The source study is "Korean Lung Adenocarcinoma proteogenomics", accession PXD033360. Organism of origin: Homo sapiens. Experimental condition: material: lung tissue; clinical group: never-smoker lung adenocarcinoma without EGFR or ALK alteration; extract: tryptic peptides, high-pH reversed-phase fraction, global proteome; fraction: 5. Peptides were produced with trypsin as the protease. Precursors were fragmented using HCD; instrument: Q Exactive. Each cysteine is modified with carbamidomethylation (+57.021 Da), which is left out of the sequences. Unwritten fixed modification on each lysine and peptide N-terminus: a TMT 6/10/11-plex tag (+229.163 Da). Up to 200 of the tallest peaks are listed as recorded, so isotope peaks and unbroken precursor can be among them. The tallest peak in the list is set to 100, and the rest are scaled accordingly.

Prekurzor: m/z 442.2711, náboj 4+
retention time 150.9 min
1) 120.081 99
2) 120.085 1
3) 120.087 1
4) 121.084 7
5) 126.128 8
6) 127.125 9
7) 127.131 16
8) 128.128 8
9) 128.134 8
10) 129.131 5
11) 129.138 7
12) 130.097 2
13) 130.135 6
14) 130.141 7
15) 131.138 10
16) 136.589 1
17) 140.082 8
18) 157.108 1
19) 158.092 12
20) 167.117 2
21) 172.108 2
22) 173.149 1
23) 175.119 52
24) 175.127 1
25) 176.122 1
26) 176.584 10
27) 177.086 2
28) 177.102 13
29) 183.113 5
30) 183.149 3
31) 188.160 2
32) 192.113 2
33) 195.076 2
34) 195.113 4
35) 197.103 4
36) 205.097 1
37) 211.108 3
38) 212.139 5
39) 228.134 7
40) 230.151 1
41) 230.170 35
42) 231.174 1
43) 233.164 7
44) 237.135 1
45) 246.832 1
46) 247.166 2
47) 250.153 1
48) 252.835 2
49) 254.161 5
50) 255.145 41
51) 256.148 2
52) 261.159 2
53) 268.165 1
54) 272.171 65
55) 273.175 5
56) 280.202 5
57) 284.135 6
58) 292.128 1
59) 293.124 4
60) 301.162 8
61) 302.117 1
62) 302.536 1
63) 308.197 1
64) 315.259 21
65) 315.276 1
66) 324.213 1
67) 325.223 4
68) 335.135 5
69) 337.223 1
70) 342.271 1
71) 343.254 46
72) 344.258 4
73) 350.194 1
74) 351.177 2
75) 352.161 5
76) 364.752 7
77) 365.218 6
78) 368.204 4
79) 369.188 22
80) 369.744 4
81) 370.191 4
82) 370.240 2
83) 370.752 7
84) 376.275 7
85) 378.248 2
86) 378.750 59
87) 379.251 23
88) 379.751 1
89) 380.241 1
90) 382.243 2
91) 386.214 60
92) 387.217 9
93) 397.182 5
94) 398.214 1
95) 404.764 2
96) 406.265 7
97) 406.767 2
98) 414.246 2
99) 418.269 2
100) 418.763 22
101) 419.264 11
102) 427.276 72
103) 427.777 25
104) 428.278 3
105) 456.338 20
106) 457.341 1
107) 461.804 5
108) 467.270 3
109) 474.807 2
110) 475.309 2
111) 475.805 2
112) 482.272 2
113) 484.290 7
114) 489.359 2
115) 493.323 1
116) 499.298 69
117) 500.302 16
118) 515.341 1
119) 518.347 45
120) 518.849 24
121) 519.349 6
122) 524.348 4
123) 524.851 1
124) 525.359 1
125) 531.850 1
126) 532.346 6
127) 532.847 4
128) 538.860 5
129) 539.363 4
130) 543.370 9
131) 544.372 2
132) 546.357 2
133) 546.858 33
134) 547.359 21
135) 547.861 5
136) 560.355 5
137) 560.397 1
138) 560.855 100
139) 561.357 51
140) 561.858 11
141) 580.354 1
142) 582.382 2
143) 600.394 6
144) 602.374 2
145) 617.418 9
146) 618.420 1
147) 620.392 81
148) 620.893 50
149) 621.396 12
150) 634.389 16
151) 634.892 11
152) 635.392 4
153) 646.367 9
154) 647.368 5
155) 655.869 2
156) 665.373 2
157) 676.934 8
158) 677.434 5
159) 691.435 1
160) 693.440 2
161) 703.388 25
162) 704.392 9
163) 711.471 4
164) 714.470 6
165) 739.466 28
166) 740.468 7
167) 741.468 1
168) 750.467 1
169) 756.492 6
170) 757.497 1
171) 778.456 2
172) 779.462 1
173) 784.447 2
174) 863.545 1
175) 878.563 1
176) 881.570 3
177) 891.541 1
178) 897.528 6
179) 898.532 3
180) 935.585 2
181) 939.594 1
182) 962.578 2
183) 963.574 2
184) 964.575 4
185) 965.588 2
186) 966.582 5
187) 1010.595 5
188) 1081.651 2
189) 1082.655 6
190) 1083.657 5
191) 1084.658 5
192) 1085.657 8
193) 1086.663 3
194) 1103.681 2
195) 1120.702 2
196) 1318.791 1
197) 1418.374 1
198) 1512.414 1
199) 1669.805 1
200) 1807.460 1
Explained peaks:
mz,ion
175.119,y1+
272.171,y2+
136.589,y2++
386.214,y3+
499.298,y4+
250.153,y4++
646.367,y5+
703.388,y6+
655.869,y12++
343.254,b1+
456.338,b2+
543.370,b3+
600.394,b4+
756.492,b5+
378.750,b5++
427.276,b6++
532.346,b8++
1120.702,b9+
560.855,b9++
634.389,b10++
157.108,y1-H2O+
158.092,y1-NH3+
254.161,y2-H2O+
255.145,y2-NH3+
368.204,y3-H2O+
369.188,y3-NH3+
482.272,y4-NH3+
582.382,b4-H2O+
739.466,b5-NH3+
369.744,b5-H2O++
370.240,b5-NH3++
418.269,b6-H2O++
418.763,b6-NH3++
1103.681,b9-NH3+
315.259,a1+
167.117,internal PP-CO
177.102,internal GF-CO
195.113,internal PP
205.097,internal GF
228.134,internal LN
233.164,internal FL-CO
261.159,internal FL
268.165,internal PLG
301.162,internal SGR
308.197,internal PPL
365.218,internal PPLG
398.214,internal SGRP
414.246,internal LSGR
120.081,immonium F
230.170,cleaved tag
126.128,reporter ion
127.125,reporter ion
127.131,reporter ion
128.128,reporter ion
128.134,reporter ion
129.131,reporter ion
129.138,reporter ion
130.135,reporter ion
130.141,reporter ion
131.138,reporter ion
121.084,immonium F M+1
176.122,y1+ M+1
231.174,cleaved tag M+1
256.148,y2-NH3+ M+1
273.175,y2+ M+1
344.258,b1+ M+1
370.191,y3-NH3+ M+1
379.251,b5++ M+1
379.751,b5++ M+2
387.217,y3+ M+1
419.264,b6-NH3++ M+1
427.777,b6++ M+1
428.278,b6++ M+2
457.341,b2+ M+1
500.302,y4+ M+1
532.847,b8++ M+1
544.372,b3+ M+1
561.357,b9++ M+1
561.858,b9++ M+2
634.892,b10++ M+1
635.392,b10++ M+2
647.368,y5+ M+1
704.392,y6+ M+1
740.468,b5-NH3+ M+1
741.468,b5-NH3+ M+2
757.497,b5+ M+1
Best match: ILSGRPPLGFLNPR (high, 99%)
Modified residues: only the fixed ones
Calculated monoisotopic mass: 1765.0566 Da
Error: -0.7 ppm
Matched intensity: 69%
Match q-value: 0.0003
Protein's organism: Homo sapiens
Stretches of unproven order: P7-L8